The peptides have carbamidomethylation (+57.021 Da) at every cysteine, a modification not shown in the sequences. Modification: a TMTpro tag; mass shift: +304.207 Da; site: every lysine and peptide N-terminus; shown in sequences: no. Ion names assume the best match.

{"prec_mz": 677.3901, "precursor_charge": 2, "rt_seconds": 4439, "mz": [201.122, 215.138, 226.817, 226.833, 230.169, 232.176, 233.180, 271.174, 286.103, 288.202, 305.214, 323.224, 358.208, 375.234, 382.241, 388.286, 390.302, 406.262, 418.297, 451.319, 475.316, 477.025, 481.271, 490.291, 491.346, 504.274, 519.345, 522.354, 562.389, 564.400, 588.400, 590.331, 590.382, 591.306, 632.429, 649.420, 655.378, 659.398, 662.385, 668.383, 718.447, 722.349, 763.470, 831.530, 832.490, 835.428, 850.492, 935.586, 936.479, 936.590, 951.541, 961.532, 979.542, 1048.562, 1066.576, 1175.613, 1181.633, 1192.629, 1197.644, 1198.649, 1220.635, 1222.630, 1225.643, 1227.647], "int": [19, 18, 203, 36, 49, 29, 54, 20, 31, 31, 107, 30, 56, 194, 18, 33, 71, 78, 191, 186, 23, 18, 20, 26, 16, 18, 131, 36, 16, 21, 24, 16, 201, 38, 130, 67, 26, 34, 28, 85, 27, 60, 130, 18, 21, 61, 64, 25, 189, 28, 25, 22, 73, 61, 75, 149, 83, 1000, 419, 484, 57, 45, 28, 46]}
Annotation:
y2 288.202
y3 375.234
y4 504.274
y5 591.306
y6 722.349
y7 835.428
y8 936.479
b1 418.297
b2 519.345
b3 632.429
b4 763.470
b5 850.492
b6 979.542
b7 1066.576
y2-NH3 271.174
y3-NH3 358.208
b5-H2O 832.490
b6-H2O 961.532
b7-H2O 1048.562
a1 390.302
a2 491.346
parent-H2O 2+ 668.383
tag ion 305.214
Sequences that fit:
1) LTLMSESLR, almost certain, 99%
Mods: only the fixed ones; Elemental formula: C52[13C]7H105N13[15N]2O18S; Monoisotopic mass: 1352.7658 Da; Error: -0.1 ppm; Share of listed intensity explained: 33%; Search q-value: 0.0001; Organism: Bdellovibrio bacteriovorus; Observed mass: 1352.766 Da

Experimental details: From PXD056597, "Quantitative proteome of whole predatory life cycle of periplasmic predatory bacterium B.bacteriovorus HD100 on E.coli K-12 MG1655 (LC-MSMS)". Derived from Bdellovibrio bacteriovorus HD100. Sample conditions: strain: HD100 and K-12 MG1655; material: cell pellet; genotype: wild type; medium: Ca/HEPES buffer. enzyme=trypsin. The spectra were recorded on Orbitrap Fusion Lumos.